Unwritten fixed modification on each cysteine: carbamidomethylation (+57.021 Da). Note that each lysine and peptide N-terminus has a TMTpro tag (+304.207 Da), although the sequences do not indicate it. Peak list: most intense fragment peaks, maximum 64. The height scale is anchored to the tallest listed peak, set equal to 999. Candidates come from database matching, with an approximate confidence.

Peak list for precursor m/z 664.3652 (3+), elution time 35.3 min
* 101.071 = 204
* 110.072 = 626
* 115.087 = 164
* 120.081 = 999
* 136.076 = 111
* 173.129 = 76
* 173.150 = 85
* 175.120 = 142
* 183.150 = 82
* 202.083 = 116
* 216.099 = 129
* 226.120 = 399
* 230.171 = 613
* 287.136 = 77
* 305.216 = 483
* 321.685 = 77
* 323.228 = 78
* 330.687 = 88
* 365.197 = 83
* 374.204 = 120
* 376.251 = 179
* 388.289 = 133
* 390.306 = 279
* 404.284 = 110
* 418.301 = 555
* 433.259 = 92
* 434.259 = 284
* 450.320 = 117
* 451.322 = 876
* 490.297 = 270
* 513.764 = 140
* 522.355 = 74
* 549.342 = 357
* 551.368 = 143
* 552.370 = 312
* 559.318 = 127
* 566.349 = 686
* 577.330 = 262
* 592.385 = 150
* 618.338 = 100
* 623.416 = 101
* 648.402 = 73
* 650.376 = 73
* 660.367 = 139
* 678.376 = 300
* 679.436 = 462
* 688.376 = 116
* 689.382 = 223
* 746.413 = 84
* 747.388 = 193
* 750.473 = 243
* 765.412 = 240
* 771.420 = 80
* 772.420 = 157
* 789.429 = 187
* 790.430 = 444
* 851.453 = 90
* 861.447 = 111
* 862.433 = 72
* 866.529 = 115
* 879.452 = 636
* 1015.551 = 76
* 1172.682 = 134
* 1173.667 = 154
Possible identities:
1) ANSTSNFSQALDK, 99%
Modified residues: only the fixed ones
Formula: C73[13C]14H141N19[15N]4O29
Mass error: +6.1 ppm
Share of listed intensity explained: 46%
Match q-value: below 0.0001
Protein's organism: Mus musculus
Ion assignments:
imm(Q) 101.07
imm(F) 120.08
internal-NS 202.08
internal-SQ 216.10
internal-SQA 287.14
intact tag 305.22
b1 376.25
y1 451.32
b2 490.30
b3-H2O 559.32
y2 566.35
b3 577.33
b4-H2O 660.37
b4 678.38
y3 679.44
y4 750.47
b5 765.41
a6 851.45
b6-H2O 861.45
b6-NH3 862.43
b6 879.45

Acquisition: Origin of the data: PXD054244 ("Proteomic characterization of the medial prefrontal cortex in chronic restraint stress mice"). Biological source: Mus musculus. Protein digestion was performed with trypsin. What were the spectra measured on? Orbitrap Fusion Lumos.